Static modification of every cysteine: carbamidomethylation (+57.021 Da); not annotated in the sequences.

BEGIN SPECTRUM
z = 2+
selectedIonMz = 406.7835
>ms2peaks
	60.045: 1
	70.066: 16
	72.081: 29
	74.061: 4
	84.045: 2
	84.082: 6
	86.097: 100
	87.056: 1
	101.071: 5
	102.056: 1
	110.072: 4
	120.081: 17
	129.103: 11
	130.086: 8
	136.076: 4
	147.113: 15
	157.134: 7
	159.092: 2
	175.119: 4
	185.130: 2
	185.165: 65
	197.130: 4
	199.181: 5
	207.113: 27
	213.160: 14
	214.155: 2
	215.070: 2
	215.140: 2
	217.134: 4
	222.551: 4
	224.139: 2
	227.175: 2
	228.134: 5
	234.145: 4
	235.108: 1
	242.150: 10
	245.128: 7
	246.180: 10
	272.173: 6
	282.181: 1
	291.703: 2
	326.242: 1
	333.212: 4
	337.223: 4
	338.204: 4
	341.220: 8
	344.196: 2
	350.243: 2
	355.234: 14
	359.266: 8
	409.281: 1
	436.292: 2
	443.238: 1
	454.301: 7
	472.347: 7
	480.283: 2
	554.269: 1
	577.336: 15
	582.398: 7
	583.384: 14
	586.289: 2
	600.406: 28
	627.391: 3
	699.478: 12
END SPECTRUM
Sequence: IIINLVK
Probability: 80%
Next best: IINILVK, 10%; ILLNIVK, 5%
Identified fragments for the first candidate: imm V 72.08; imm K-NH3 84.08; imm L/I 86.10; imm N 87.06; y1-H2O 129.10; y1-NH3 130.09; y1 147.11; a2 199.18; b2 227.18; y2 246.18; internal IIN 341.22; y6++ 350.24; y3 359.27; b4-H2O 436.29; b4 454.30; y6 699.48

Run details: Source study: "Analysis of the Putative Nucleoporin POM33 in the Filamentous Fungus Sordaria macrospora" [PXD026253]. Species: Sordaria macrospora. Conditions of this sample: material: mycelium; medium: biomalt maize medium (BMM), liquid; time: 3 days growth; extract: anti-TagRFP-T pulldown, in-gel tryptic digest. Peptides were generated by digestion with trypsin. Recorded on Q Exactive HF. Charge deconvolution was applied to those fragments whose charge was readable.